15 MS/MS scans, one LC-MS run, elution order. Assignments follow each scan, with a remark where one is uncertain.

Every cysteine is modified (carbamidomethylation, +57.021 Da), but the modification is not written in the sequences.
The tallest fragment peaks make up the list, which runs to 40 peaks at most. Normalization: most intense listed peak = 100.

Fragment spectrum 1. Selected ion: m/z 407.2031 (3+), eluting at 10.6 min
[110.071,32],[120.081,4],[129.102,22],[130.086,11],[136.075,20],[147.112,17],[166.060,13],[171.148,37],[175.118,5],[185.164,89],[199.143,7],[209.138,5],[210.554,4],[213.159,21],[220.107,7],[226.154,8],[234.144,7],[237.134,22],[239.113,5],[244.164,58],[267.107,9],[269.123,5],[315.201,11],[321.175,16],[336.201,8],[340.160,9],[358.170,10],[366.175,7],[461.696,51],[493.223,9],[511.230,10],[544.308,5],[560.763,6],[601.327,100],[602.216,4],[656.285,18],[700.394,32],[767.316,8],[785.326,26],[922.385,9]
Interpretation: VVVHEYGDSSK (confidence 0.99)
PTMs: none | Monoisotopic mass: 1218.5881 Da | Intensity explained: 43% | From protein: Uncharacterized protein LOC116307088 (LOC116307088, A0A6P8J0U0) | Position in protein: 34-44 | Order not shown by the fragments: G7-D8
Annotated peaks: 110.071 (Imm-H), 129.102 (y1-H2O), 130.086 (y1-NH3), 136.075 (Imm-Y), 147.112 (y1), 171.148 (a2), 199.143 (b2), 234.144 (y2), 321.175 (y3), 336.201 (VVH internal), 366.175 (VHE internal), 461.696 (y8++), 493.223 (y5), 511.230 (y9++), 560.763 (y10++), 656.285 (y6), 767.316 (y7-H2O), 785.326 (y7), 922.385 (y8)

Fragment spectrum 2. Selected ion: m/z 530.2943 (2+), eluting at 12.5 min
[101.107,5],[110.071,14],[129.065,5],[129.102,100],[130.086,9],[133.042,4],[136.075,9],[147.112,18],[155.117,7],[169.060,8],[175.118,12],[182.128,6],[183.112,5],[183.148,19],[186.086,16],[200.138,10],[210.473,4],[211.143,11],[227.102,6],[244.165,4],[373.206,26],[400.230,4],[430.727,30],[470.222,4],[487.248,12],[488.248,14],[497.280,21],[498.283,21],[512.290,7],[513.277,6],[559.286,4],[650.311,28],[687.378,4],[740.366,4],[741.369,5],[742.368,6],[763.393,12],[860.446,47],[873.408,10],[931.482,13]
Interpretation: KAPIYNPEK (confidence 0.99)
PTMs: none | Monoisotopic mass: 1058.5760 Da | Intensity explained: 71% | From protein: Fumarylacetoacetate hydrolase domain-containing protein 2-like (LOC116302201, A0A6P8IKK9) | Position in protein: 71-79 | Order not shown by the fragments: P7-E8
Annotated peaks: 101.107 (a1), 129.102 (y1-H2O), 130.086 (y1-NH3), 136.075 (Imm-Y), 147.112 (y1), 182.128 (b2-H2O), 183.112 (b2-NH3), 183.148 (PI-CO internal), 200.138 (b2), 211.143 (PI internal), 227.102 (PE internal), 373.206 (y3), 430.727 (y7++), 470.222 (y4-NH3), 487.248 (y4), 488.248 (PIYN internal), 650.311 (y5), 687.378 (b6), 763.393 (y6), 860.446 (y7), 931.482 (y8)

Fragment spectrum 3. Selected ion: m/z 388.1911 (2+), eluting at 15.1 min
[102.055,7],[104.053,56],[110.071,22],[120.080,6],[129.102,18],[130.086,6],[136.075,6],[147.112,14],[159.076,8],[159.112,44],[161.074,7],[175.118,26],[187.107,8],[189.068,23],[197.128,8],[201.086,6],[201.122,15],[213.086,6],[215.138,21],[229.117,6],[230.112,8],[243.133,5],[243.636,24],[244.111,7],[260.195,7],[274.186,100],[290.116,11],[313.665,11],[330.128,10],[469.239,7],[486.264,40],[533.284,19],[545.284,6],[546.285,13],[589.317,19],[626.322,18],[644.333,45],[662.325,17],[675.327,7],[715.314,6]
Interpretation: MGTPDVR (confidence 0.95)
PTMs: none | Monoisotopic mass: 774.3694 Da | Intensity explained: 55% | From protein: Large ribosomal subunit protein eL31 (LOC116308784, A0A6P8J5Y1) | Position in protein: 54-60 | Order not shown by the fragments: P4-D5
Annotated peaks: 104.053 (Imm-M), 159.076 (GT internal), 161.074 (a2), 175.118 (y1), 189.068 (b2), 213.086 (PD internal), 243.636 (y4++), 274.186 (y2), 290.116 (b3), 313.665 (y6-H2O++), 469.239 (y4-NH3), 486.264 (y4), 626.322 (y6-H2O), 644.333 (y6)

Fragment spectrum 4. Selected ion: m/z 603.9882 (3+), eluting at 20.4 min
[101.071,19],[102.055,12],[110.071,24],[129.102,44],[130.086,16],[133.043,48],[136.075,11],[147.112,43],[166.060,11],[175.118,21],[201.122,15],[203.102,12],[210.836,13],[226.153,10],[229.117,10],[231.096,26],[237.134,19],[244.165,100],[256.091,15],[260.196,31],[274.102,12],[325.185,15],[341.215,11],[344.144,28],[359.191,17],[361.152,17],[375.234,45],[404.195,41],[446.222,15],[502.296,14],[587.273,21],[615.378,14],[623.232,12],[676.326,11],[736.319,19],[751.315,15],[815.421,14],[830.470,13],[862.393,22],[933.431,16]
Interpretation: VHEKEELNSQINQIK with an M+1 precursor (confidence 0.90)
PTMs: none | Monoisotopic mass: 1807.9428 Da | Intensity explained: 29% | From protein: non-specific serine/threonine protein kinase (LOC116305730, A0A6P8IWV1) | Position in protein: 978-992 | Order not shown by the fragments: V1-H2, E3-N8, S9-Q10, N12-Q13
Annotated peaks: 101.071 (Imm-Q), 102.055 (Imm-E), 110.071 (Imm-H), 129.102 (y1-H2O), 130.086 (y1-NH3), 147.112 (y1), 237.134 (b2), 260.196 (y2), 502.296 (y4), 615.378 (y5), 830.470 (y7)

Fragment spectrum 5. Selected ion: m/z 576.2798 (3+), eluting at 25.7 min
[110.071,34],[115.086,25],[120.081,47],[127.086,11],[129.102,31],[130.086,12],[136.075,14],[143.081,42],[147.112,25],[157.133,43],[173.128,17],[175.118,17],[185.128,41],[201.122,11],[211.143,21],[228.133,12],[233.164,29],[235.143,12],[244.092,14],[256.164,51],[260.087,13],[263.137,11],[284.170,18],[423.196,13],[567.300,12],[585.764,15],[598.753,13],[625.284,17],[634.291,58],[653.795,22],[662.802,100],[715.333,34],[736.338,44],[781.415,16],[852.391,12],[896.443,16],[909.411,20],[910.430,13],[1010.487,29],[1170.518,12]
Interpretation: AALFGPGGFGHGGTESHK (confidence 0.99)
PTMs: none | Monoisotopic mass: 1725.8223 Da | Intensity explained: 71% | From protein: Cysteine-rich protein 2-like (LOC116297631, A0A6P8I2K4) | Position in protein: 139-156 | Order not shown by the fragments: G7-F9, G12-S16
Annotated peaks: 110.071 (Imm-H), 115.086 (a2), 120.081 (Imm-F), 129.102 (y1-H2O), 130.086 (y1-NH3), 143.081 (b2), 147.112 (y1), 157.133 (AL-CO internal), 185.128 (AL internal), 256.164 (b3), 284.170 (y2), 585.764 (y12++), 625.284 (y13-H2O++), 634.291 (y13++), 653.795 (y14-H2O++), 662.802 (y14++), 715.333 (y7), 736.338 (y15++), 852.391 (y8), 909.411 (y9), 1170.518 (y12)

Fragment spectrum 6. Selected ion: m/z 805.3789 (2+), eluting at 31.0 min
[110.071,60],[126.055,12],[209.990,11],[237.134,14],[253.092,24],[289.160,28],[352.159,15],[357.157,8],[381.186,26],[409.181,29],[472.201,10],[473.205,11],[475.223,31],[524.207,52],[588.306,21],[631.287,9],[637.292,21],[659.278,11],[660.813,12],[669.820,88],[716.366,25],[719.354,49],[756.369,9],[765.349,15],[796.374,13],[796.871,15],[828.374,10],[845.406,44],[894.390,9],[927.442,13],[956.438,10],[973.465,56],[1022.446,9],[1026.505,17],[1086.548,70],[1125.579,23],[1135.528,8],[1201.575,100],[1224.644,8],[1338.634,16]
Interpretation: GDVHDLQEQLGEGGR (confidence 0.99)
PTMs: none | Monoisotopic mass: 1608.7492 Da | Intensity explained: 86% | From protein: Myosin heavy chain, striated muscle-like isoform X1 (LOC116299520, A0A6P8IE54) | Position in protein: 1497-1511 | Order not shown by the fragments: G1-D2, G11-E12, G13-R15
Annotated peaks: 110.071 (Imm-H), 237.134 (VH internal), 253.092 (HD internal), 289.160 (y3), 352.159 (DVH internal), 381.186 (a4), 409.181 (b4), 475.223 (y5), 524.207 (b5), 588.306 (y6), 637.292 (b6), 660.813 (y12-H2O++), 669.820 (y12++), 716.366 (y7), 719.354 (y13++), 765.349 (b7), 796.374 (p-H2O++), 796.871 (p-NH3++), 828.374 (y8-NH3), 845.406 (y8), 894.390 (b8), 956.438 (y9-NH3), 973.465 (y9), 1022.446 (b9), 1086.548 (y10), 1135.528 (b10), 1201.575 (y11), 1338.634 (y12)

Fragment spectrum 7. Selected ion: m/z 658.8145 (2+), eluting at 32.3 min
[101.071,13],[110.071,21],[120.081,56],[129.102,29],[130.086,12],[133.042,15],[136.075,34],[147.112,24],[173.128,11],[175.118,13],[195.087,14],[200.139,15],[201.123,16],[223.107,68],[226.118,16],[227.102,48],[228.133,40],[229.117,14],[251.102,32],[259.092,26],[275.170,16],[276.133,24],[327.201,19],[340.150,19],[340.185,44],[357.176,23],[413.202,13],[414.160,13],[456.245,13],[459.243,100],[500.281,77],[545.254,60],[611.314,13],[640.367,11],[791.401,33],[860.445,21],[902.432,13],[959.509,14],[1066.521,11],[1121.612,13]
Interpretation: SYFQYQPQAGK (confidence 0.99)
PTMs: none | Monoisotopic mass: 1315.6197 Da | Intensity explained: 40% | From protein: UPF0577 protein KIAA1324-like (LOC116295656, A0A6P8HVN7) | Position in protein: 282-292 | Order not shown by the fragments: S1-Y2, F3-Q4, Y5-Q6, P7-Q8, A9-G10
Annotated peaks: 101.071 (Imm-Q), 120.081 (Imm-F), 129.102 (y1-H2O), 130.086 (y1-NH3), 136.075 (Imm-Y), 147.112 (y1), 223.107 (a2), 251.102 (b2), 275.170 (y3), 500.281 (y5), 611.314 (y6-NH3), 791.401 (y7), 902.432 (y8-NH3), 1066.521 (y9)

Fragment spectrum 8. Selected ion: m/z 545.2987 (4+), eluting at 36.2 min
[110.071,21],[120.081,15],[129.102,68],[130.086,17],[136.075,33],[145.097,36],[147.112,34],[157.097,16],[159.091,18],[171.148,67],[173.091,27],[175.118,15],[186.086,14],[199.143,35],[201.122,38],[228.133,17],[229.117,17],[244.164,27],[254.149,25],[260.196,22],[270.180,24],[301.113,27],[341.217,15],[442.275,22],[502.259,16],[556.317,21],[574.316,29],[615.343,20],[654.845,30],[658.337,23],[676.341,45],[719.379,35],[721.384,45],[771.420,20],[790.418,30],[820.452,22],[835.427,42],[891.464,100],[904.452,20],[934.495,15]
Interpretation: TALKDELVASQHEQSPAIIK (confidence 0.90)
PTMs: none | Monoisotopic mass: 2177.1692 Da | Intensity explained: 26% | From protein: Spectrin alpha chain, non-erythrocytic 1-like (LOC116308157, A0A6P8J9G7) | Position in protein: 1983-2002 | Order not shown by the fragments: T1-A2, L3-E6, A9-I18
Annotated peaks: 110.071 (Imm-H), 129.102 (y1-H2O), 130.086 (y1-NH3), 145.097 (a2), 147.112 (y1), 173.091 (b2), 260.196 (y2), 654.845 (y12++), 658.337 (b6), 771.420 (b7)

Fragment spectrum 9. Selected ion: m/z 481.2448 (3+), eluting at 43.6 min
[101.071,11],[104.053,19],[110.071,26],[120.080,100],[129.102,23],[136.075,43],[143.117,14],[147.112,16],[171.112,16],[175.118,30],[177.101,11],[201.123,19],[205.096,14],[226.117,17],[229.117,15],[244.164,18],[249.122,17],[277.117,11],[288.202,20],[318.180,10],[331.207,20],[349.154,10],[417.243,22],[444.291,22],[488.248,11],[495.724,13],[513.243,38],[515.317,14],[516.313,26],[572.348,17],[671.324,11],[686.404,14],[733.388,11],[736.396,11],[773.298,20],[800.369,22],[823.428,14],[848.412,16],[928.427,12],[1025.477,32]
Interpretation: IGFVPQEDIMHR (confidence 0.99)
PTMs: none | Monoisotopic mass: 1440.7184 Da | Intensity explained: 55% | From protein: ABC transporter G family member 28-like (LOC116307862, A0A6P8J271) | Position in protein: 371-382 | Order not shown by the fragments: I1-G2, D8-H11
Annotated peaks: 101.071 (Imm-Q), 104.053 (Imm-M), 110.071 (Imm-H), 120.080 (Imm-F), 143.117 (a2), 171.112 (b2), 175.118 (y1), 177.101 (GF-CO internal), 201.123 (DI-CO internal), 205.096 (GF internal), 226.117 (PQ internal), 229.117 (DI internal), 318.180 (b3), 417.243 (b4), 513.243 (y8++), 671.324 (y5), 800.369 (y6), 928.427 (y7), 1025.477 (y8)

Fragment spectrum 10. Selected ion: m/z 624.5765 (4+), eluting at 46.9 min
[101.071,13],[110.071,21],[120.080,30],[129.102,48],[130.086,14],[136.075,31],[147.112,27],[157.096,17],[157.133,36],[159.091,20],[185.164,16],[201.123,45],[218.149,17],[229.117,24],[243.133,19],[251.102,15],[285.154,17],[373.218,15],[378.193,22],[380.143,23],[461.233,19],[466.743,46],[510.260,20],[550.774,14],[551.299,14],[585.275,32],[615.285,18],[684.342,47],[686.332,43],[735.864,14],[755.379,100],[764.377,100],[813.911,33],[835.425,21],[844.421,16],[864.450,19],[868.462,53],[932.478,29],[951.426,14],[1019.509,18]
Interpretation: HFVGSGVALVGVGVDHQQFVDQAK with an M+1 precursor (confidence 0.99)
PTMs: none | Monoisotopic mass: 2493.2765 Da | Intensity explained: 64% | From protein: Cytochrome b-c1 complex subunit 2, mitochondrial-like (LOC116297235, A0A6P8I9F6) | Position in protein: 226-249 | Order not shown by the fragments: H1-G6, G13-D15, H16-Q17, Q18-V20, D21-Q22
Annotated peaks: 101.071 (Imm-Q), 110.071 (Imm-H), 120.080 (Imm-F), 129.102 (y1-H2O), 130.086 (y1-NH3), 147.112 (y1), 157.096 (VG internal), 201.123 (y2-NH3), 218.149 (y2), 378.193 (b8++), 461.233 (y4), 550.774 (y9++), 585.275 (b6), 684.342 (b7), 686.332 (y12++), 735.864 (y13++), 755.379 (b8), 764.377 (y14++), 813.911 (y15++), 835.425 (y7), 868.462 (b9)

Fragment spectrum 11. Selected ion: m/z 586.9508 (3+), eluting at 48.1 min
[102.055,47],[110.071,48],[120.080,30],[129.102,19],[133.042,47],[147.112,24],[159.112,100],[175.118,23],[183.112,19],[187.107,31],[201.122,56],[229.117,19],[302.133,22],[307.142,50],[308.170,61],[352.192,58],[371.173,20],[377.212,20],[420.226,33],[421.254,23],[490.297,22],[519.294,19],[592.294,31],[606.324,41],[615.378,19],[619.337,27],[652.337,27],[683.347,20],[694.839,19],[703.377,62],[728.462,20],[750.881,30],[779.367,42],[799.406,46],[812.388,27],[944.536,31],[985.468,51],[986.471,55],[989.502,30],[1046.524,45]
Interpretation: none found

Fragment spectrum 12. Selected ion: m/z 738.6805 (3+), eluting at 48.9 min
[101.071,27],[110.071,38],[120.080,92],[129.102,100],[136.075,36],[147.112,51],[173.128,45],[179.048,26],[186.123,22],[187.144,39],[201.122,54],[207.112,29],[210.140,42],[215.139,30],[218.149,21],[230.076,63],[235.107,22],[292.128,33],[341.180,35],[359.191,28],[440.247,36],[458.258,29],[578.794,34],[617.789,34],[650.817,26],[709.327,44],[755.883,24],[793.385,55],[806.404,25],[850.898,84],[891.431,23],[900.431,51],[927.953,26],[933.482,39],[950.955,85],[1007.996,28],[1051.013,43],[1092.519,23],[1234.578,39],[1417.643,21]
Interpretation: DNEGWTPLHAAASCGSVEIAK with an M+1 precursor (confidence 0.90)
PTMs: only the fixed ones | Monoisotopic mass: 2212.0219 Da | Intensity explained: 28% | From protein: Protein phosphatase 1 regulatory subunit 12B (LOC116303719, A0A6P8IQ19) | Position in protein: 110-130 | Order not shown by the fragments: D1-N2, G4-W5, P7-L8, H9-A10, A11-I19
Annotated peaks: 110.071 (Imm-H), 129.102 (y1-H2O), 147.112 (y1), 201.122 (y2-NH3), 218.149 (y2), 230.076 (b2), 650.817 (y13++), 755.883 (y15++), 806.404 (y16++), 927.953 (y18++), 1092.519 (y11)

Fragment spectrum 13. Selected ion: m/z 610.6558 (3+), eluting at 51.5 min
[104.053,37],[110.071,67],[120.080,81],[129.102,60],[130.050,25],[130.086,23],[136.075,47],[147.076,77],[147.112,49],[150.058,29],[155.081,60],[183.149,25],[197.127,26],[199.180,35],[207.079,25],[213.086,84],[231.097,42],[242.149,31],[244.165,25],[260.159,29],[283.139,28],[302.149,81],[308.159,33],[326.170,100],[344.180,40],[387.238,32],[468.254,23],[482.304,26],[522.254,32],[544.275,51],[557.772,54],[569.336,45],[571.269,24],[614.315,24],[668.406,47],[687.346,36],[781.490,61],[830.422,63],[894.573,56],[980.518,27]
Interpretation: ETLLPGFIEPHQHAIQ (confidence 0.90)
PTMs: none | Monoisotopic mass: 1828.9472 Da | Intensity explained: 49% | From protein: Protein LONG AFTER FAR-RED 3-like (LOC116297822, A0A6P8I2F3) | Position in protein: 59-74 | Order not shown by the fragments: E1-T2, P5-E9, P10-Q12, H13-A14
Annotated peaks: 110.071 (Imm-H), 120.080 (Imm-F), 130.050 (y1-NH3), 147.076 (y1), 213.086 (b2-H2O), 231.097 (b2), 242.149 (y2-H2O), 260.159 (y2), 302.149 (PGF internal), 326.170 (b3-H2O), 344.180 (b3), 468.254 (y4), 544.275 (PGFIE internal), 571.269 (PHQHA internal), 687.346 (y12++), 830.422 (y7)

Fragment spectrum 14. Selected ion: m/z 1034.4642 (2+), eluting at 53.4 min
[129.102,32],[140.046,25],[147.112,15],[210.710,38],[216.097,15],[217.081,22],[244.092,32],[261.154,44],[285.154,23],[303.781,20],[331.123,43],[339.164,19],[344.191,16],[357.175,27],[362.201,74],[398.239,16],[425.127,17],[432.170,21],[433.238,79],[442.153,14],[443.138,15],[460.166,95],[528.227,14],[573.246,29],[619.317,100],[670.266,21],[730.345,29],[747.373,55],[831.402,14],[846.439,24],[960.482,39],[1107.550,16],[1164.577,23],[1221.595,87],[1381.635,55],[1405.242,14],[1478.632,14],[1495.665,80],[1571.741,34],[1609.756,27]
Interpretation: TDNELNCGGFNVQWATNK (confidence 0.99)
PTMs: only the fixed ones | Monoisotopic mass: 2066.9116 Da | Intensity explained: 82% | From protein: Uncharacterized protein LOC116290838 (LOC116290838, A0A6P8HMD9) | Position in protein: 50-67 | Order not shown by the fragments: T1-D2
Annotated peaks: 129.102 (y1-H2O), 147.112 (y1), 216.097 (TN internal), 217.081 (b2), 244.092 (NE internal), 261.154 (y2), 331.123 (b3), 339.164 (NEL-H2O internal), 344.191 (y3-H2O), 357.175 (NEL internal), 362.201 (y3), 432.170 (a4), 433.238 (y4), 442.153 (b4-H2O), 443.138 (b4-NH3), 460.166 (b4), 573.246 (b5), 619.317 (y5), 670.266 (b6-NH3), 730.345 (y6-NH3), 747.373 (y6), 846.439 (y7), 960.482 (y8), 1107.550 (y9), 1164.577 (y10), 1221.595 (y11), 1381.635 (y12), 1478.632 (y13-NH3), 1495.665 (y13)

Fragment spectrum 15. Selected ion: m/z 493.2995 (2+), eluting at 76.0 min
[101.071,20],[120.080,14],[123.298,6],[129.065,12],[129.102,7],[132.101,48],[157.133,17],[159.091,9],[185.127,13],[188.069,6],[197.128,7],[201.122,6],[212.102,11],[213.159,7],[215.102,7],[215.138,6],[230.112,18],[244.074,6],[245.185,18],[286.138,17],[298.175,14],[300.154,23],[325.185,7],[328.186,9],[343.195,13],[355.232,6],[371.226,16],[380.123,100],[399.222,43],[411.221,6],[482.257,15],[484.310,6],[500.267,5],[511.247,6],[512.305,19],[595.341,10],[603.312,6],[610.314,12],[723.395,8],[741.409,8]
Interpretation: IADVLTQLL (confidence 0.99)
PTMs: none | Monoisotopic mass: 984.5855 Da | Intensity explained: 51% | From protein: Apoptosis inhibitor 5-like (LOC116306819, A0A6P8J5X7) | Position in protein: 100-108 | Order not shown by the fragments: I1-A2, T6-Q7
Annotated peaks: 101.071 (Imm-Q), 132.101 (y1), 157.133 (a2), 185.127 (b2), 245.185 (y2), 286.138 (ADV internal), 300.154 (b3), 325.185 (LTQ-H2O internal), 328.186 (DVL internal), 343.195 (LTQ internal), 355.232 (y3-H2O), 371.226 (a4), 399.222 (b4), 484.310 (a5), 512.305 (b5), 595.341 (b6-H2O), 723.395 (b7-H2O), 741.409 (b7)

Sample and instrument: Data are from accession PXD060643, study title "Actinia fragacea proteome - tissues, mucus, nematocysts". The sample comes from Actinia fragacea. Conditions of this sample: extract: SDT buffer protein extract, trypsin digest. The digesting enzyme was trypsin. Spectra were recorded on Q Exactive HF using HCD fragmentation.